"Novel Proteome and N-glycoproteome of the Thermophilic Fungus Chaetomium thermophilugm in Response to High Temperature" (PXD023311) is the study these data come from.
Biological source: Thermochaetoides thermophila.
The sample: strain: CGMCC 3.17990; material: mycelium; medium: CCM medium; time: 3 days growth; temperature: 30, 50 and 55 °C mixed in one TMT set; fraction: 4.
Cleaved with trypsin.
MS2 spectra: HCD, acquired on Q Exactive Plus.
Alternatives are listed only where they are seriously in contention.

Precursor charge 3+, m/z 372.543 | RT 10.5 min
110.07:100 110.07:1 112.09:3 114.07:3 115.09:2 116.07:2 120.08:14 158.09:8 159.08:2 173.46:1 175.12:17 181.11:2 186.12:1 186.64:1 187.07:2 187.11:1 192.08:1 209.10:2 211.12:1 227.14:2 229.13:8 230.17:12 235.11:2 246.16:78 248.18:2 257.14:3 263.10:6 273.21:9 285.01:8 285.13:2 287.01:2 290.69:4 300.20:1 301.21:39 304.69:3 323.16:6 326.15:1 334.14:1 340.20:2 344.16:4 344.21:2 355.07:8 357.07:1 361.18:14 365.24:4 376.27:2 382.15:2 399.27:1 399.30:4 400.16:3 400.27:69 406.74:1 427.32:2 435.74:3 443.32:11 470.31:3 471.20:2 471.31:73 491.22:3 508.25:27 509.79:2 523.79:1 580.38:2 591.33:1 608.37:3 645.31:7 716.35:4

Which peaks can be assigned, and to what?
175.12 is y1, 246.16 is y2, 361.18 is y3, 508.25 is y4, 645.31 is y5, 323.16 is y5 2+, 716.35 is y6, 301.21 is b1, 400.27 is b2, 471.31 is b3, 608.37 is b4, 304.69 is b4 2+, 435.74 is b6 2+, 158.09 is y1-NH3, 229.13 is y2-NH3, 344.16 is y3-NH3, 491.22 is y4-NH3, 273.21 is a1, 443.32 is a3, 580.38 is a4, 159.08 is int(DA-CO), 181.11 is int(AH-CO), 187.07 is int(DA), 209.10 is int(AH), 235.11 is int(FD-CO), 257.14 is int(HF-CO), 263.10 is int(FD), 285.13 is int(HF), 334.14 is int(FDA), 400.16 is int(HFD), 110.07 is Imm-H, 112.09 is Imm-R-NH3, 120.08 is Imm-F, 230.17 is cleaved tag

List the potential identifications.
(tmt)-AVAHFDAR
Match confidence: 0.99
Other contenders: none

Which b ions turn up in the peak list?
b1, b2, b3, b4 and b6.

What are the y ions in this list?
y1, y2, y3, y4, y5 and y6.

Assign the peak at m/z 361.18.
Peak m/z 361.18 -> y3: the last 3 residues (DAR), charge 1+.

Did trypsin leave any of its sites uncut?
None were missed.